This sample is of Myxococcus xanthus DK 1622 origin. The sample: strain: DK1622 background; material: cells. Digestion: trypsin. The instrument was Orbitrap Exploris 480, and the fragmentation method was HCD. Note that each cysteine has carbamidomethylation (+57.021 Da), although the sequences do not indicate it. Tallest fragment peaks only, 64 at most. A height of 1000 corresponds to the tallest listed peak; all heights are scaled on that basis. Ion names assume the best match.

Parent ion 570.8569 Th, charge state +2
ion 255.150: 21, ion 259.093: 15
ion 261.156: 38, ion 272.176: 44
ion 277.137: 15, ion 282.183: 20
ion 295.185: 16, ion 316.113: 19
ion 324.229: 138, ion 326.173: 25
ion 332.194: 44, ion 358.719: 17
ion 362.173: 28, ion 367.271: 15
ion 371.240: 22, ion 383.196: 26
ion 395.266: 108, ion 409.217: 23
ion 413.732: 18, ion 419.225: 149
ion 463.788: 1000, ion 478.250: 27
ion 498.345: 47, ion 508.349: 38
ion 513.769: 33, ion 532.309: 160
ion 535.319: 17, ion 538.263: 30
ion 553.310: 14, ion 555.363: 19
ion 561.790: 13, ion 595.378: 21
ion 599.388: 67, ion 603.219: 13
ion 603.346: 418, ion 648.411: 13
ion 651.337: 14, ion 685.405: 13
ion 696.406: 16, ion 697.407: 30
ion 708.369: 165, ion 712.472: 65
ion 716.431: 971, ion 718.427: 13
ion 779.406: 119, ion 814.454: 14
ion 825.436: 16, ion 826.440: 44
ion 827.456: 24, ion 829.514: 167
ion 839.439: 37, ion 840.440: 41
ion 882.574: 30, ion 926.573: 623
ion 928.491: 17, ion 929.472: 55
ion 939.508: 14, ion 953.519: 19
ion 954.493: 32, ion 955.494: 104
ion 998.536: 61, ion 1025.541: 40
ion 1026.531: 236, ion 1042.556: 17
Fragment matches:
  261.156 y3
  324.229 internal IPI
  332.194 y4
  358.719 y8(2+)
  395.266 internal PIIA
  419.225 y5
  463.788 y10(2+)
  508.349 internal PIIAI
  532.309 y6
  595.378 internal PIIAIS
  603.346 y7
  716.431 y8
  829.514 y9
  926.573 y10
Likeliest peptide: TIPIIAISAGGK, 90%
PTMs: none
Formula: C52H93N13O15
Theoretical neutral mass: 1139.6914 Da
Precursor mass error: +6.9 ppm
Intensity explained: 68%
Bonds covered: 8 of 11
Source protein: Response regulator (MXAN_1087, Q1DDC6)
Protein's organism: Myxococcus xanthus
Observed mass: 1139.699 Da
Likely also present: DVFAGLEAYR [z=2] - b3 362.173, y3 409.217, y4 538.263, y6 708.369, y7 779.406, y9 1025.541